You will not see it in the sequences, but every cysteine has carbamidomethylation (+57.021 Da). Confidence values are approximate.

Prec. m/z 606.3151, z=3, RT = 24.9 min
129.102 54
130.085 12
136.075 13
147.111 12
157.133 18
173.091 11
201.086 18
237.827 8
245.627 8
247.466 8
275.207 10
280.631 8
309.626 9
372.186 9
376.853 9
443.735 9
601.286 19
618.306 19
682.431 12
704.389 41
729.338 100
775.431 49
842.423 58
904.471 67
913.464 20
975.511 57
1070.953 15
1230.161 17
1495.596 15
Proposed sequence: KVDEEQLAEASENVKK
Confidence in the match: high
Next best: none
Modifications: none
Monoisotopic mass: 1815.9214 Da
Precursor mass error: +1.1 ppm
Matched intensity: 76%
Bonds covered: 8 of 15
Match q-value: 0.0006
Protein match: Uncharacterized protein (GSPATT00024921001, A0EA72)
Protein's organism: Paramecium tetraurelia
Order not fixed by the main ion series: K1-E5, S11-V14
Labelled peaks:
129.102	y1-H2O
130.085	y1-NH3
147.111	y1
173.091	int. AE-CO
201.086	int. AE
275.207	y2
443.735	y8-H2O 2+
601.286	b5
704.389	y6
729.338	b6
775.431	y7
842.423	b7
904.471	y8
913.464	b8
975.511	y9

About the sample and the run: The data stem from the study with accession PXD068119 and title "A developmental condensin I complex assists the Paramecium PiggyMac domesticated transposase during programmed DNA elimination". The sample analysed here came from Paramecium tetraurelia. Digestion: trypsin. Instrument | timsTOF Pro 2.